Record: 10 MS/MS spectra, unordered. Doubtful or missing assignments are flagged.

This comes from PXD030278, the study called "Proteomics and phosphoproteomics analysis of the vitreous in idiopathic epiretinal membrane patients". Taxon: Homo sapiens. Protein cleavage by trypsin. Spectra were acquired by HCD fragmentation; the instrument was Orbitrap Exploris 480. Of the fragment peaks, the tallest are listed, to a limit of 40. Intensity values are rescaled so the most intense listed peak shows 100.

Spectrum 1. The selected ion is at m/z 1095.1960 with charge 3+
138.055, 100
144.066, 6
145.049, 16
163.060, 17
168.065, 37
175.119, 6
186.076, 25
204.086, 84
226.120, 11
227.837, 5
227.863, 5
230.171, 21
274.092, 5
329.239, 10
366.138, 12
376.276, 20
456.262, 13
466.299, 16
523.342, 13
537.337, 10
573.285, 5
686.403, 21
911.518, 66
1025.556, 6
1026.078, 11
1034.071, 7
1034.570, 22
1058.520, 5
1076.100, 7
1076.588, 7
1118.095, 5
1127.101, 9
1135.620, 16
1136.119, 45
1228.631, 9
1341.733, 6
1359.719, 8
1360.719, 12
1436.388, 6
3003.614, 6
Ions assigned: 376.276 = y1, 523.342 = y2, 686.403 = y3, 911.518 = y5, 456.262 = y5^2, 329.239 = b1, 466.299 = b2, 537.337 = b3, 1341.733 = y9-H2O, 138.055 = HexNAc fragment oxonium, 144.066 = HexNAc fragment oxonium, 168.065 = HexNAc-2H2O oxonium, 186.076 = HexNAc-H2O oxonium, 204.086 = HexNAc oxonium, 366.138 = HexHexNAc oxonium, 1034.071 = Y0^2, 1135.620 = Y1^2, 226.120 = int PQ, 230.171 = cleaved tag
Interpretation: [+229.1629]-VHAGN[+1216.4229]FSTIPQYFK[+229.1629]
Confidence: 0.90
Mass error: +2.4 ppm
Explained intensity: 69%
Protein match: Iduronate 2-sulfatase (IDS, P22304)
Protein's organism: Homo sapiens

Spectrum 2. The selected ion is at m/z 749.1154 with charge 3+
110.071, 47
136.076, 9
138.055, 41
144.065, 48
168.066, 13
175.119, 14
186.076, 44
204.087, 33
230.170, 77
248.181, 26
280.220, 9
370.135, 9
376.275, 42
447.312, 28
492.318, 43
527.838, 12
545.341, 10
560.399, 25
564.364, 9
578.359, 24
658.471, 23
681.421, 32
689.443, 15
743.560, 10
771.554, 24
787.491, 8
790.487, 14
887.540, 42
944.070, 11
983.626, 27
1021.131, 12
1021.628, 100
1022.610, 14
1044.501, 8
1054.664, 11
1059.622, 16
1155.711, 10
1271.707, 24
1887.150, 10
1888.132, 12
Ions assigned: 376.275 = y1, 447.312 = y2, 560.399 = y3, 689.443 = y4, 790.487 = y5, 887.540 = y6, 1059.622 = y8, 1271.707 = y10, 658.471 = b2, 771.554 = b3, 983.626 = b5, 492.318 = b5^2, 1054.664 = b6, 527.838 = b6^2, 1155.711 = b7, 578.359 = b7^2, 743.560 = a3, 138.055 = HexNAc fragment oxonium, 144.065 = HexNAc fragment oxonium, 168.066 = HexNAc-2H2O oxonium, 186.076 = HexNAc-H2O oxonium, 204.087 = HexNAc oxonium, 681.421 = Y0^3, 1021.628 = Y0^2, 230.170 = cleaved tag
Interpretation: [+229.1629]-AK[+229.1629]LPDATPTELAK[+229.1629] plus O-linked sugar of composition HexNAc1 (+203.079 Da), site not determined
Confidence: 0.90

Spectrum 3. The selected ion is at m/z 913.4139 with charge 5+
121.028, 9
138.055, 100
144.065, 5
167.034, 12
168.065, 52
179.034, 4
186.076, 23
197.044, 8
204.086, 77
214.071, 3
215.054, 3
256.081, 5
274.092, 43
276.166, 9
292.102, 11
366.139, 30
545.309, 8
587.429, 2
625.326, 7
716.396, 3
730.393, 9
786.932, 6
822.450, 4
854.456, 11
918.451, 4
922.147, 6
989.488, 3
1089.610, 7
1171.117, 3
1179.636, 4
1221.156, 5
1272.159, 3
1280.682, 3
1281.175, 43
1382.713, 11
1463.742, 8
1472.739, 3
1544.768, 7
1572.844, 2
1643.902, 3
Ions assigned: 276.166 = y2, 587.429 = b1, 1089.610 = b5, 545.309 = b5^2, 625.326 = b6^2, 730.393 = b8^2, 786.932 = b9^2, 1643.902 = b10, 822.450 = b10^2, 138.055 = HexNAc fragment oxonium, 144.065 = HexNAc fragment oxonium, 168.065 = HexNAc-2H2O oxonium, 186.076 = HexNAc-H2O oxonium, 204.086 = HexNAc oxonium, 274.092 = NeuAc-H2O oxonium, 292.102 = NeuAc oxonium, 366.139 = HexHexNAc oxonium, 854.456 = Y1^3, 922.147 = Y2^3, 1179.636 = Y0^2, 1281.175 = Y1^2, 1382.713 = Y2^2, 1463.742 = Y3^2, 1544.768 = Y4^2
Interpretation: [+229.1629]-K[+229.1629]VC[+57.0215]QDC[+57.0215]PLLAPLN[+2204.7724]DTR
Confidence: 0.90
Mass error: +0.1 ppm
Explained intensity: 87%
Protein match: Alpha-2-HS-glycoprotein (AHSG, P02765)
Protein's organism: Homo sapiens

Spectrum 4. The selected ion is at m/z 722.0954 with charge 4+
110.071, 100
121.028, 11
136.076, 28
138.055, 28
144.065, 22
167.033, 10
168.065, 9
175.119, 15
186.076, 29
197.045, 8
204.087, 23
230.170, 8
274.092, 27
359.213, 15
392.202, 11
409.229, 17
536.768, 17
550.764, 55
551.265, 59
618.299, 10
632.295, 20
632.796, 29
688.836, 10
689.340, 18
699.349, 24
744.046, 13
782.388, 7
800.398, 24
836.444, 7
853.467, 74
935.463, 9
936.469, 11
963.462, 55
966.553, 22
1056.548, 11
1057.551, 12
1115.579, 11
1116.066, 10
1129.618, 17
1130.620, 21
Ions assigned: -
Interpretation: unassigned

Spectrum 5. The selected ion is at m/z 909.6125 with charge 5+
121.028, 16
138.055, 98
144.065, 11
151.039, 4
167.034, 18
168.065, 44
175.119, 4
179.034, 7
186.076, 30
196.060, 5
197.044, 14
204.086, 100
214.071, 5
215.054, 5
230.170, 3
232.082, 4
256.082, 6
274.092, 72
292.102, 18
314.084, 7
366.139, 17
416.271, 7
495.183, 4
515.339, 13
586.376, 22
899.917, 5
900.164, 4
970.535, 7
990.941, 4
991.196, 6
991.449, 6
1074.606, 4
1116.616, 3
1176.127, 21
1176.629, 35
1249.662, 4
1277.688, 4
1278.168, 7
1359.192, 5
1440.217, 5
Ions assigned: 175.119 = y1, 416.271 = b2, 515.339 = b3, 586.376 = b4, 970.535 = b8, 138.055 = HexNAc fragment oxonium, 144.065 = HexNAc fragment oxonium, 168.065 = HexNAc-2H2O oxonium, 186.076 = HexNAc-H2O oxonium, 204.086 = HexNAc oxonium, 366.139 = HexHexNAc oxonium, 1074.606 = Y0^2, 1176.127 = Y1^2, 230.170 = cleaved tag, 1176.629 = Y1^2 iso1
Interpretation: [+229.1629]-SVVAPATDGGLNLTSTFLR plus an N-glycan near 2394 Da; its composition is open, taking the precursor as the M+2 isotope peak
Confidence: 0.90

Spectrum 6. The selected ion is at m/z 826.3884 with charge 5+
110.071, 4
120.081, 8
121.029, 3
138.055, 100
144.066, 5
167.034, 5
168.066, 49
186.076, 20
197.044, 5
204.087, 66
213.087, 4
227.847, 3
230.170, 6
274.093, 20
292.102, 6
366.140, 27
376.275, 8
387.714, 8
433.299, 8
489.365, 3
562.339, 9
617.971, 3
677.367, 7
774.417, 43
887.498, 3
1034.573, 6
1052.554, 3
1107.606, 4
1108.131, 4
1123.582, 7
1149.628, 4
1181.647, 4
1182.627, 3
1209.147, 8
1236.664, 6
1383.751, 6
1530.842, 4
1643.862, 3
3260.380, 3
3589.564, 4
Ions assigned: 376.275 = y1, 433.299 = y2, 562.339 = y3, 677.367 = y4, 774.417 = y5, 387.714 = y5^2, 887.498 = y6, 1034.573 = y7, 1181.647 = y8, 138.055 = HexNAc fragment oxonium, 144.066 = HexNAc fragment oxonium, 168.066 = HexNAc-2H2O oxonium, 186.076 = HexNAc-H2O oxonium, 204.087 = HexNAc oxonium, 274.093 = NeuAc-H2O oxonium, 292.102 = NeuAc oxonium, 366.140 = HexHexNAc oxonium, 1107.606 = Y0^2, 1209.147 = Y1^2, 213.087 = int PD, 120.081 = immonium F, 230.170 = cleaved tag
Interpretation: [+229.1629]-YLGN[+1913.6770]ATAIFFLPDEGK[+229.1629]
Confidence: 0.90
Mass error: +3.6 ppm
Explained intensity: 85%
Protein match: Alpha-1-antitrypsin (SERPINA1, P01009)
Protein's organism: Homo sapiens

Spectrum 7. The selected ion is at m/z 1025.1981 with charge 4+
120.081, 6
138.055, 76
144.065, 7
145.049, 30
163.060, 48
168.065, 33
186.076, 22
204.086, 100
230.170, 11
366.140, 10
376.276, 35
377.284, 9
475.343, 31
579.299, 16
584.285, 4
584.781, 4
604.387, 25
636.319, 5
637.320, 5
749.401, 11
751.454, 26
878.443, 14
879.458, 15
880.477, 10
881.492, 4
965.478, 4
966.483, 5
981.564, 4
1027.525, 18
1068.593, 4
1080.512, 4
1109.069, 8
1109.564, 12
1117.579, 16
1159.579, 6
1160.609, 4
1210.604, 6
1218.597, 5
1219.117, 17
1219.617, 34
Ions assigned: -
Interpretation: none found

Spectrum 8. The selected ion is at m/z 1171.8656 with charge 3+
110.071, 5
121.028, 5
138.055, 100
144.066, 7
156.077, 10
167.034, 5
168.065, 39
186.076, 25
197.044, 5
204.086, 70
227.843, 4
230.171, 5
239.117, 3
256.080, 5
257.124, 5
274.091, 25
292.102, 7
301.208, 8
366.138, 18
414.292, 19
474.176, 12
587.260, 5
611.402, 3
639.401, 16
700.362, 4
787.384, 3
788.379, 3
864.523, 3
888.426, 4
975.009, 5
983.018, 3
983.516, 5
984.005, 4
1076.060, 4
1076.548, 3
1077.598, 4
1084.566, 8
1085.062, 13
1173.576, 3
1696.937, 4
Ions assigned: 156.077 = y1, 257.124 = y2, 474.176 = y4, 587.260 = y5, 787.384 = y7, 888.426 = y8, 301.208 = b1, 414.292 = b2, 639.401 = b4, 864.523 = b6, 239.117 = y2-H2O, 138.055 = HexNAc fragment oxonium, 144.066 = HexNAc fragment oxonium, 168.065 = HexNAc-2H2O oxonium, 186.076 = HexNAc-H2O oxonium, 204.086 = HexNAc oxonium, 274.091 = NeuAc-H2O oxonium, 292.102 = NeuAc oxonium, 366.138 = HexHexNAc oxonium, 983.018 = Y0^2, 1084.566 = Y1^2, 110.071 = immonium H, 230.171 = cleaved tag, 983.516 = Y0^2 iso1, 1085.062 = Y1^2 iso1
Interpretation: [+229.1629]-ALPQPQN[+1548.5448]VTSLLGC[+57.0215]TH
Confidence: 0.90
Mass error: -1.4 ppm
Explained intensity: 87%
Protein match: Hemopexin (HPX, P02790)
Protein's organism: Homo sapiens

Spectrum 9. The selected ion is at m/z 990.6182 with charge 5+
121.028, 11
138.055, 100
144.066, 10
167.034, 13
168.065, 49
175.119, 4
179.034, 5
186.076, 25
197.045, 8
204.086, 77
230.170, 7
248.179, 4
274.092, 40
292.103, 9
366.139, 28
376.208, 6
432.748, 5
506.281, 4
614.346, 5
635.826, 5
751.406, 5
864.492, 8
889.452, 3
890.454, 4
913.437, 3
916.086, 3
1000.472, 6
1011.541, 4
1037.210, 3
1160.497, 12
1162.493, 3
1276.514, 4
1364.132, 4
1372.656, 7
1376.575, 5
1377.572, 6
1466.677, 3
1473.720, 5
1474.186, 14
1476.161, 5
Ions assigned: 175.119 = y1, 913.437 = y7, 1000.472 = y8, 1160.497 = y9, 1376.575 = y11, 614.346 = b3, 751.406 = b4, 376.208 = b4^2, 864.492 = b5, 432.748 = b5^2, 506.281 = b6^2, 138.055 = HexNAc fragment oxonium, 144.066 = HexNAc fragment oxonium, 168.065 = HexNAc-2H2O oxonium, 186.076 = HexNAc-H2O oxonium, 204.086 = HexNAc oxonium, 274.092 = NeuAc-H2O oxonium, 292.103 = NeuAc oxonium, 366.139 = HexHexNAc oxonium, 1372.656 = Y0^2, 1474.186 = Y1^2, 230.170 = cleaved tag, 1377.572 = y11 iso1
Interpretation: [+229.1629]-QQQHLFGSNVTDC[+57.0215]SGNFC[+57.0215]LFR, carrying an N-glycan of composition HexNAc4Hex5NeuAc2 (+2204.772 Da) at an undetermined site
Confidence: 0.90

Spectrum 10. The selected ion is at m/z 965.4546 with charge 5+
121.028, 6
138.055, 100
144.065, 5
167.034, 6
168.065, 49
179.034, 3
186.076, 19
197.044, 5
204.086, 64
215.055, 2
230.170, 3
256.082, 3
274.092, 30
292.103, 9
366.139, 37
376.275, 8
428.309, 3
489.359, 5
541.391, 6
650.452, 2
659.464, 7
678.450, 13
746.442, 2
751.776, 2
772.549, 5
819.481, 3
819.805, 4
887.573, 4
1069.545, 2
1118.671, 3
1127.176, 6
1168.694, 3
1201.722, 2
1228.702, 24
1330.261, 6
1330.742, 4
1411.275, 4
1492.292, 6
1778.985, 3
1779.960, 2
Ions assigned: 376.275 = y1, 489.359 = y2, 659.464 = y4, 772.549 = y5, 887.573 = y6, 428.309 = b2, 541.391 = b3, 678.450 = b4, 650.452 = a4, 138.055 = HexNAc fragment oxonium, 144.065 = HexNAc fragment oxonium, 168.065 = HexNAc-2H2O oxonium, 186.076 = HexNAc-H2O oxonium, 204.086 = HexNAc oxonium, 274.092 = NeuAc-H2O oxonium, 292.103 = NeuAc oxonium, 366.139 = HexHexNAc oxonium, 751.776 = Y0^3, 819.481 = Y1^3, 1127.176 = Y0^2, 1228.702 = Y1^2, 1330.261 = Y2^2, 1411.275 = Y3^2, 1492.292 = Y4^2, 230.170 = cleaved tag
Interpretation: [+229.1629]-VVLHPN[+2569.9046]YSQVDIGLIK[+229.1629]
Confidence: 0.90
Mass error: +0.4 ppm
Explained intensity: 89%
Protein match: Haptoglobin (HP, P00738)
Protein's organism: Homo sapiens